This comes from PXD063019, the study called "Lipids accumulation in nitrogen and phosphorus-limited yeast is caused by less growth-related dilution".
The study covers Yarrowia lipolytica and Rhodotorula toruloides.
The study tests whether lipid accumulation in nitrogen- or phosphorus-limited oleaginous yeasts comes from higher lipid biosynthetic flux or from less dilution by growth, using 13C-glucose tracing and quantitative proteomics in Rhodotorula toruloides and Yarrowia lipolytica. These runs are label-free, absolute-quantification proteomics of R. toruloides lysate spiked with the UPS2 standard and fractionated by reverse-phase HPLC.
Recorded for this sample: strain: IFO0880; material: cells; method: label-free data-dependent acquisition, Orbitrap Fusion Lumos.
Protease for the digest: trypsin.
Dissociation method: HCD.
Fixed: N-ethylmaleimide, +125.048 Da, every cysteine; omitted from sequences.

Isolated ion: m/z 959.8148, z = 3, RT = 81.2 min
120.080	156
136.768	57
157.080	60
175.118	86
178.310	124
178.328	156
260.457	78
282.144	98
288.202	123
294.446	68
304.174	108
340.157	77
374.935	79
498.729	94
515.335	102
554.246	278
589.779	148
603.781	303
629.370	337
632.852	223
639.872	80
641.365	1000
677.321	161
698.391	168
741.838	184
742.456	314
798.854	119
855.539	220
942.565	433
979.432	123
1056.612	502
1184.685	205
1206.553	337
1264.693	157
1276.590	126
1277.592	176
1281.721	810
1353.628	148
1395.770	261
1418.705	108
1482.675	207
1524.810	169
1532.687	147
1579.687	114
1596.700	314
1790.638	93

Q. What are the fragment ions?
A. 120.080 F immonium, 175.118 y1, 288.202 y2, 304.174 b2, 515.335 y4, 554.246 b10²⁺, 603.781 b11²⁺, 629.370 y5, 632.852 y11-NH3²⁺, 641.365 y11²⁺, 677.321 b12²⁺, 698.391 y12²⁺, 741.838 b13²⁺, 742.456 y6, 798.854 b14²⁺, 855.539 y7, 942.565 y8, 979.432 b9, 1056.612 y9, 1184.685 y10, 1206.553 b11, 1264.693 y11-NH3, 1281.721 y11, 1353.628 b12, 1395.770 y12, 1482.675 b13, 1524.810 y13, 1579.687 b14-NH3, 1596.700 b14

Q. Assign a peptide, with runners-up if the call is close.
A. FRPASTM[+15.9949]GDQVFENPQNSLLNNILR [99%]

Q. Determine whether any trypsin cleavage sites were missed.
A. Missed cleavages: none.